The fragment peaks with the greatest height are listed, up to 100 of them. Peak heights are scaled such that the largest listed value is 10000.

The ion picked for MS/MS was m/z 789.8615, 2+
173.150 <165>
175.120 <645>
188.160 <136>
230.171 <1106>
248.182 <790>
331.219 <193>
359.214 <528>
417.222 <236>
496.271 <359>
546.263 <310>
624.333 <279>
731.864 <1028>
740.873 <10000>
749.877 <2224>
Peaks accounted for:
740.87	parent-H3PO4²⁺
230.17	cleaved tag
175.12	y1
359.21	b1
496.27	b2
546.26	y4
624.33	b3
417.22	y3
331.22	a1
Proposed peptide: [TMT6plex]-EHQS[Phospho]LEENQR [confident]
Molecular formula: C58[13C]4H101N19[15N]O26P
Mass error: +2.9 ppm
Bonds covered: 6 of 9
Taxon: Homo sapiens
Residues the ladder does not order: S4-E6, N8-Q9

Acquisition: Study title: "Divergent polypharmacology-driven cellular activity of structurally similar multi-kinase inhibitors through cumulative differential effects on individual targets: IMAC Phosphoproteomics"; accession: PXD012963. Derived from Homo sapiens. Sample details: strain: NCI-H1155; material: cells; health: lung cancer cell line; dose: 1 µM; time: 3 h; extract: IMAC phosphopeptide enrichment; tmt channels: DMSO vehicle, foretinib, cabozantinib (duplicates each). The digest was prepared with trypsin. The instrument was Q Exactive.